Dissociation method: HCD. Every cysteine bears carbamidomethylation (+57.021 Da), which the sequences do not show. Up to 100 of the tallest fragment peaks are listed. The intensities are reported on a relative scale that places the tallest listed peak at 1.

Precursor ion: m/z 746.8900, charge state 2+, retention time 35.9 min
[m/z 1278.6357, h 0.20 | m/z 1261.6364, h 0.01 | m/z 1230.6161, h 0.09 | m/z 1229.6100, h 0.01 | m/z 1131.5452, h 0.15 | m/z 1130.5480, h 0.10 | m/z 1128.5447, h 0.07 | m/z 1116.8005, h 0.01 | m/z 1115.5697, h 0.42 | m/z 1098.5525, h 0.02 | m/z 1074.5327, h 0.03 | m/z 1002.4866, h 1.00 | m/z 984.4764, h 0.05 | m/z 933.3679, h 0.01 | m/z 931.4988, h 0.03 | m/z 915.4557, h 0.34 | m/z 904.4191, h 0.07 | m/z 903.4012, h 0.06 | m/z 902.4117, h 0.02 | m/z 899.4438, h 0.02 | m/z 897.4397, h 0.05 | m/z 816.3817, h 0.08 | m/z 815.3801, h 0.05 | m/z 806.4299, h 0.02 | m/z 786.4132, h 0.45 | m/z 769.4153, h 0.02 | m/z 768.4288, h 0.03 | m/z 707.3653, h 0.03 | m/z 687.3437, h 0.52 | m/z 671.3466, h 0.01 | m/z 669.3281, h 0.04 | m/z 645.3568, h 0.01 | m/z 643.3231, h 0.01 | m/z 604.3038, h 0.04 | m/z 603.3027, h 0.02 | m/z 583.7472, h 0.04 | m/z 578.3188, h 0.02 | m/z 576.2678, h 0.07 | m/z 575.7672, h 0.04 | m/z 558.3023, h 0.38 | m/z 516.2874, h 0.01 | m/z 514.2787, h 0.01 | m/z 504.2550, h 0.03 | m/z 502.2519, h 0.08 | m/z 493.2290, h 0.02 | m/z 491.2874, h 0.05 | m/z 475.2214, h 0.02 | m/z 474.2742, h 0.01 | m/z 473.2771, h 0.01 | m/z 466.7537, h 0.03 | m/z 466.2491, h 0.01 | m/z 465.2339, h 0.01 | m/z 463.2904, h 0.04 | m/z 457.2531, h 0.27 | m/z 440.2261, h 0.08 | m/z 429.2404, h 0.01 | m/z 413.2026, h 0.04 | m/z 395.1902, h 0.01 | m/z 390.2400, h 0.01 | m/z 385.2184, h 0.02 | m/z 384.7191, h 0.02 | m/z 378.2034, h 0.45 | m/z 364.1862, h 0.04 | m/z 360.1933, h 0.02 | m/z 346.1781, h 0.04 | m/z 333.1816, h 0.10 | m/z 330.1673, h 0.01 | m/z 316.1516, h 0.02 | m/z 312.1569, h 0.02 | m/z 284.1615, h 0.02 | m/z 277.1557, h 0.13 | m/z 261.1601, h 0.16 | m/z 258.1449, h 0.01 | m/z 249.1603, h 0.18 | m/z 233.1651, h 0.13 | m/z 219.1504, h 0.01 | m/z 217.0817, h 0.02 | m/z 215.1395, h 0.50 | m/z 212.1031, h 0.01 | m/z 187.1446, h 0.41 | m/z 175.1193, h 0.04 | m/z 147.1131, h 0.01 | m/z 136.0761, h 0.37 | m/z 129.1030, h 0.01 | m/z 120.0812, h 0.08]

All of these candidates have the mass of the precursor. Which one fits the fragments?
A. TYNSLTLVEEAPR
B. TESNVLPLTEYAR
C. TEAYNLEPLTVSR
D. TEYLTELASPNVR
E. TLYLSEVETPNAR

Option E. Compare the matched b and y ions: 1 for A, 1 for B, 1 for C, 1 for D and 15 for E.

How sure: 0.99
Interpreted peaks: 175.12 y1 | 457.25 y4 | 558.30 y5 | 687.34 y6 | 786.41 y7 | 915.46 y8 | 1002.49 y9 | 1115.57 y10 | 1278.64 y11 | 215.14 b2 | 378.20 b3 | 491.29 b4 | 578.32 b5 | 707.37 b6 | 806.43 b7 | 440.23 y4-NH3 | 669.33 y6-H2O | 897.44 y8-H2O | 984.48 y9-H2O | 493.23 y9-NH3²⁺ | 1098.55 y10-NH3 | 473.28 b4-H2O | 1229.61 b11-H2O | 187.14 a2 | 463.29 a4 | 212.10 int PN | 217.08 int SE | 249.16 int LY-CO | 277.16 int LY | 312.16 int LSE-H2O | 316.15 int SEV | 330.17 int LSE | 346.18 int YLS-H2O | 364.19 int YLS | 390.24 int LYL | 136.08 immonium Y